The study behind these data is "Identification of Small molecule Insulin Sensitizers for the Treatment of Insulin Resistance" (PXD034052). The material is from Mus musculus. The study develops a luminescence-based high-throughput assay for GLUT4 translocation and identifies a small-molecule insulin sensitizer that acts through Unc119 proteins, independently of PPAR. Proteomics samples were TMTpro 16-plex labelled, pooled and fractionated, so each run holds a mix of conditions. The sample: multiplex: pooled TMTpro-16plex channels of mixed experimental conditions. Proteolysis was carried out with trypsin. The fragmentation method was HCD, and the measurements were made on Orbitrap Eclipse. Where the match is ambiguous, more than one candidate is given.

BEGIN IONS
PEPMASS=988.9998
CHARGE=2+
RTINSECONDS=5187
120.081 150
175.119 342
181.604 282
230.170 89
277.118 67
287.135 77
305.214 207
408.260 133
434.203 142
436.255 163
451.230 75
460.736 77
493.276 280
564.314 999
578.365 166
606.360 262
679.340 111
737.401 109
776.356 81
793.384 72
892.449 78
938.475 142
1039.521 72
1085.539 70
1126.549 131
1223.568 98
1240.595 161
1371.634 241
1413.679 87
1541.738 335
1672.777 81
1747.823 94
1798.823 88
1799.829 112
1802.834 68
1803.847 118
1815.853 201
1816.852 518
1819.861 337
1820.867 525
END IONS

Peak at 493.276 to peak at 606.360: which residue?
A difference of 113.084 is observed; it matches leucine or isoleucine (L/I), residue mass 113.084.

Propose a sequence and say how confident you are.
[+304.2071]-MGIMNSFVNDIFER, probability 99%

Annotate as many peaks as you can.
120.081 -> imm F | 175.119 -> y1 | 277.118 -> int FE | 287.135 -> y2-NH3 | 305.214 -> cleaved tag | 408.260 -> a1 | 434.203 -> y3-NH3 | 436.255 -> b1 | 451.230 -> y3 | 493.276 -> b2 | 564.314 -> y4 | 578.365 -> a3 | 606.360 -> b3 | 679.340 -> y5 | 737.401 -> b4 | 776.356 -> y6-NH3 | 793.384 -> y6 | 892.449 -> y7 | 938.475 -> b6 | 1039.521 -> y8 | 1085.539 -> b7 | 1126.549 -> y9 | 1223.568 -> y10-NH3 | 1240.595 -> y10 | 1371.634 -> y11 | 1413.679 -> b10 | 1541.738 -> y13

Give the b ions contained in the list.
b1, b2, b3, b4, b6, b7 and b10.

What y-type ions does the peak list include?
y1, y3, y4, y5, y6, y7, y8, y9, y10, y11 and y13.

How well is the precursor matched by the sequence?
The calculated m/z is 988.9983, so the error is +1.5 ppm.